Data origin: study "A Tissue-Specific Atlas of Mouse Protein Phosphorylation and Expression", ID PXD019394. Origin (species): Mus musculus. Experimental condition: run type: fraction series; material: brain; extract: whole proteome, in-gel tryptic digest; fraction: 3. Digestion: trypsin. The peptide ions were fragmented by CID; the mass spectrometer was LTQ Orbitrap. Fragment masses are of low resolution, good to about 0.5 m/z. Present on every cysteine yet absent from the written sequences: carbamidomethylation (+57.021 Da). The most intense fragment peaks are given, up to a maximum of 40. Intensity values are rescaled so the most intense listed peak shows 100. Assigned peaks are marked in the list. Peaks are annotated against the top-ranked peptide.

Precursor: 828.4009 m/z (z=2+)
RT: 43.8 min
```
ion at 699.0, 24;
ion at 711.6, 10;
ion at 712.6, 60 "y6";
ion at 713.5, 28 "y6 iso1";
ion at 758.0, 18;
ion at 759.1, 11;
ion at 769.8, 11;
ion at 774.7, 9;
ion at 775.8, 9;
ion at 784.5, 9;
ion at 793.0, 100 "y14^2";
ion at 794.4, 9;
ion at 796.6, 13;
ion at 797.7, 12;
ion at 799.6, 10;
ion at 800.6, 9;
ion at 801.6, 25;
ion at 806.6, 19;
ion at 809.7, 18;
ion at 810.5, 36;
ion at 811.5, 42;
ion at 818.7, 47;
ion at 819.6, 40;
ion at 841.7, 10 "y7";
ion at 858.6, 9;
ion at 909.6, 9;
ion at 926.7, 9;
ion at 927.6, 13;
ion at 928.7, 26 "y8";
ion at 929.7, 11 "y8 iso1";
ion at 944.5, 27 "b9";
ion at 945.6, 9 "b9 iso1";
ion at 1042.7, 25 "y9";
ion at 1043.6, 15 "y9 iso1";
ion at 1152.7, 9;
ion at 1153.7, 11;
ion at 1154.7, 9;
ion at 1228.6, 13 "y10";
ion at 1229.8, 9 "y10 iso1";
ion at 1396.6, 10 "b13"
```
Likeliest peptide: APDGSWNSEPQQVIK, probability 99%
Modified residues: none
Formula: C72H110N20O25
Monoisotopic mass: 1654.7951 Da
Intensity explained: 43%
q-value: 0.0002
Source protein: Rho guanine nucleotide exchange factor 10 (Arhgef10, Q8C033)
Position in protein: 1027-1041
Precursor neutral mass: 1654.787 Da
Residues the ladder does not order: P2-S5, P10-V13, I14-K15